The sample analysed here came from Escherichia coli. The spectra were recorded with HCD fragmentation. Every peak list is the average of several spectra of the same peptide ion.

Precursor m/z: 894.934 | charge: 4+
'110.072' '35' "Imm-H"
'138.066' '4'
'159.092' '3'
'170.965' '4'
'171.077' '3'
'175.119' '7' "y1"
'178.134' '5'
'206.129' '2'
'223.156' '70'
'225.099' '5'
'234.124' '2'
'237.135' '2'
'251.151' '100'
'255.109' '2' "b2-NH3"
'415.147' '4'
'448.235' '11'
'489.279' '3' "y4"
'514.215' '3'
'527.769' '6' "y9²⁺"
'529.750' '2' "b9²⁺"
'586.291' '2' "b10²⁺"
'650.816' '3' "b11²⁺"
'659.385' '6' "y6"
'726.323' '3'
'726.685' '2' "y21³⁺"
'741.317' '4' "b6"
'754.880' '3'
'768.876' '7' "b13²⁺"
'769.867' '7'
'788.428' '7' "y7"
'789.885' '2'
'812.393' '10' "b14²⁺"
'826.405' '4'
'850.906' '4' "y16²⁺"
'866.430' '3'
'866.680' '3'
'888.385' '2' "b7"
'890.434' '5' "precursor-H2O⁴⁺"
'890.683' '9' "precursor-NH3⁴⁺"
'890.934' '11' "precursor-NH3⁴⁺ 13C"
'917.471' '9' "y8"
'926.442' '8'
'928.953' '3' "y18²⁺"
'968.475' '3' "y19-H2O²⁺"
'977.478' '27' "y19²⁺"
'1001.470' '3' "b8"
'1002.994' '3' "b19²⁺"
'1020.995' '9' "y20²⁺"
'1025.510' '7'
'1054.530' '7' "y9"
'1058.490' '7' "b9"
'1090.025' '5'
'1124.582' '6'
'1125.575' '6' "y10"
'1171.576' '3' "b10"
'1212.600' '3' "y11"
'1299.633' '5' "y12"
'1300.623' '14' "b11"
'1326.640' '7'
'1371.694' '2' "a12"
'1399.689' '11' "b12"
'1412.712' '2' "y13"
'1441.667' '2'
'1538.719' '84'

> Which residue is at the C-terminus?
Arginine, R.

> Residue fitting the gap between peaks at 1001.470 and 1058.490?
Spacing 57.020 -> glycine (G), residue mass 57.021.

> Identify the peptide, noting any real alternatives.
DRPEQDFLGIEVHSPGVGAC[+57.0215]LSSAHEEGLSNLR
ID confidence: very strong